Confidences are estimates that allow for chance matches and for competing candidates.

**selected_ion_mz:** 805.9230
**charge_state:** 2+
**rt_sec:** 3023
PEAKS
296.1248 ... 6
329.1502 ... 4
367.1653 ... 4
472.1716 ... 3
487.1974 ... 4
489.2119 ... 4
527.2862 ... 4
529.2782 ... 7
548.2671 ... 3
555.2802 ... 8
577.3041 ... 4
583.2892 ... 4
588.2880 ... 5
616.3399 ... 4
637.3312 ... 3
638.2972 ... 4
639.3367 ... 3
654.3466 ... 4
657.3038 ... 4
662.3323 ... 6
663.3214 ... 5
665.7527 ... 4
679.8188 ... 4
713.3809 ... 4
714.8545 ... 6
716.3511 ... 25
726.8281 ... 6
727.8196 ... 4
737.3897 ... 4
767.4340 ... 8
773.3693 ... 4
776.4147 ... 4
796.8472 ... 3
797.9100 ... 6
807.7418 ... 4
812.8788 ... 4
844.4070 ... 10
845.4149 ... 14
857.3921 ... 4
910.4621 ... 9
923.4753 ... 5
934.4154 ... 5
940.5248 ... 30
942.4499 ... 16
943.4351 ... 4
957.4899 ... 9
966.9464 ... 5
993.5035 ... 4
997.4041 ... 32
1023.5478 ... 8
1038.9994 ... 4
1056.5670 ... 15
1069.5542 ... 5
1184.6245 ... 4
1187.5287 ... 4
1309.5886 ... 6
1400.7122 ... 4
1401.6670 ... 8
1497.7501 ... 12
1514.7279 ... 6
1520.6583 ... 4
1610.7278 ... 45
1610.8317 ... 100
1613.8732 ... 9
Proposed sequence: LPSEQVLQQPMNAR, firm
Mods: none
Formula: C68H115N21O22S
Theoretical neutral mass: 1609.8246 Da
Explained intensity: 39%
Bonds covered: 8 of 13
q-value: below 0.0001
Species: Homo sapiens
Matched peaks: 1610.8317 (precursor); 716.3511 (y6); 1056.5670 (y9); 1497.7501 (y13); 844.4070 (y7); 957.4899 (y8); 767.4340 (b7); 1023.5478 (b9); 555.2802 (b5); 588.2880 (y5); 1184.6245 (y10); 1400.7122 (y12); 654.3466 (b6); 527.2862 (a5); 637.3312 (b6-NH3)

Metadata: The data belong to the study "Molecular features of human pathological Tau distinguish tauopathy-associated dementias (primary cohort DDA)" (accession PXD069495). Organism: Homo sapiens. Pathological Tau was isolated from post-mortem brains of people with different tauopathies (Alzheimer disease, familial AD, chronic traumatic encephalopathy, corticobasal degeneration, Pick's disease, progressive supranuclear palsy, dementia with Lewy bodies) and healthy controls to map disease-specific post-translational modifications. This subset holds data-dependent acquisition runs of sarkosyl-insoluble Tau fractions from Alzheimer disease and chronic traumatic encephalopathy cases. The sample: material: cerebral cortex; clinical group: Alzheimer disease; extract: sarkosyl-insoluble fraction. The peptides result from digestion with trypsin. MS/MS acquired on timsTOF Pro.